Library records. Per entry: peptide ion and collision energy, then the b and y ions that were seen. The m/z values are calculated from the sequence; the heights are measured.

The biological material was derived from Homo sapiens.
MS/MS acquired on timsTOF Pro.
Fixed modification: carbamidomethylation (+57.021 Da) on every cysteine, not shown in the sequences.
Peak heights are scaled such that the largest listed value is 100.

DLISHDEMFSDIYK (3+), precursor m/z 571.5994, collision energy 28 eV
310.1761	66 "y_2",
423.2602	22 "y_3",
471.2053	28 "b_8++",
538.2872	32 "y_4",
574.2524	67 "y_9++",
625.3192	71 "y_5",
642.7819	100 "y_10++",
681.3203	37 "b_6",
686.2979	45 "y_11++",
742.8400	78 "y_12++",
772.3876	62 "y_6",
810.3628	49 "b_7",
903.4280	69 "y_7",
941.4033	43 "b_8",
1032.4707	40 "y_8",
1147.4976	24 "y_9"

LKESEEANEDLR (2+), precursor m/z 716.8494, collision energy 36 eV
646.3155	29 "y_5",
716.3461	13 "b_6",
717.3526	100 "y_6",
787.3832	32 "b_7",
846.3952	55 "y_7",
975.4378	37 "y_8",
1062.4698	26 "y_9",
1191.5125	7 "y_10",
1258.5797	28 "b_11"

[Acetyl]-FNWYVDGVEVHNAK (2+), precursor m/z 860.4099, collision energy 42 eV
304.1292	84 "b_2",
469.2518	80 "y_4",
490.2085	69 "b_3",
568.3202	66 "y_5",
653.2719	29 "b_4",
697.3628	42 "y_6",
752.3402	53 "b_5",
853.4526	35 "y_8",
924.3887	9 "b_7",
968.4796	68 "y_9",
1067.5480	100 "y_10",
1230.6113	47 "y_11",
1416.6907	16 "y_12"

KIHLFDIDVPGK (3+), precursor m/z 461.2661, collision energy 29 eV
301.1870	72 "y_3",
377.7159	44 "b_6++",
379.2452	41 "b_3",
400.2554	72 "y_4",
492.3293	57 "b_4",
628.3665	19 "y_6",
639.3977	39 "b_5",
743.3934	100 "y_7",
754.4246	73 "b_6",
867.5087	29 "b_7",
982.5356	35 "b_8"